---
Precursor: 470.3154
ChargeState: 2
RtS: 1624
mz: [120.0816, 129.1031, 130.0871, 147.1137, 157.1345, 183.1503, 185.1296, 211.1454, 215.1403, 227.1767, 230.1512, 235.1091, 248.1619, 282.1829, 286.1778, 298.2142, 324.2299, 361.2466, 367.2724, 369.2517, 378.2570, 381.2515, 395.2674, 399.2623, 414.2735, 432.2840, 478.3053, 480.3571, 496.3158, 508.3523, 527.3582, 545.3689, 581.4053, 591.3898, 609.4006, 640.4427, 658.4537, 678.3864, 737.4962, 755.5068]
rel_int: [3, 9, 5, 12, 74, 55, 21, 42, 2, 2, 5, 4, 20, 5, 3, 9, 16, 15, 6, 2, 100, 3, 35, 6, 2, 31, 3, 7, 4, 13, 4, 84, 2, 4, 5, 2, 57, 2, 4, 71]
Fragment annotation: 147.1137 (y(1) +K), 248.1619 (y(2) +T), 361.2466 (y(3) +L), 432.2840 (y(4) +A), 545.3689 (y(5) +I), 658.4537 (y(6) +L), 755.5068 (y(7) +P), 378.2570 (y(7)^2), 185.1296 (b(2) +AL), 282.1829 (b(3) +P), 395.2674 (b(4) +L), 508.3523 (b(5) +I), 129.1031 (y(1)-H2O), 130.0871 (y(1)-NH3), 230.1512 (y(2)-H2O), 414.2735 (y(4)-H2O), 527.3582 (y(5)-H2O), 640.4427 (y(6)-H2O), 737.4962 (y(7)-H2O), 369.2517 (y(7)-H2O^2), 157.1345 (a(2)), 367.2724 (a(4)), 480.3571 (a(5)), 183.1503 (internal LP-CO), 211.1454 (internal LP), 215.1403 (internal LT), 227.1767 (internal LI), 286.1778 (internal ALT), 298.2142 (internal LIA), 324.2299 (internal LPL), 399.2623 (internal IALT), 609.4006 (internal PLIALT)
Possible identities:
* ALPLIALTK, confident
Modifications: none; Elemental formula: C45H82N10O11; Monoisotopic mass: 938.6165 Da; Precursor error: -0.2 ppm; Explained intensity: 97%; Bond coverage: 7 of 8; From protein: S-layer protein (KsCSTR_09970, A0A6G7GLF5); Protein positions: 632-640; Peptide ends: one end was not made by the enzyme

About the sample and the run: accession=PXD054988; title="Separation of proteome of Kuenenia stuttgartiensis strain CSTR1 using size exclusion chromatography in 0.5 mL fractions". Material from Candidatus Kuenenia stuttgartensis was analysed. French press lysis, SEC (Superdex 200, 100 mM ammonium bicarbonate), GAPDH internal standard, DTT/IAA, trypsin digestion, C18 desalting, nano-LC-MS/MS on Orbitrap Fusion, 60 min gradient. Sample details: run type: fraction series; strain: CSTR1; material: cell extract; extract: size exclusion fraction F3 (0.5 mL); fraction: F3. Peptides were generated by digestion with trypsin. Spectra from Orbitrap Fusion, fragmentation method HCD.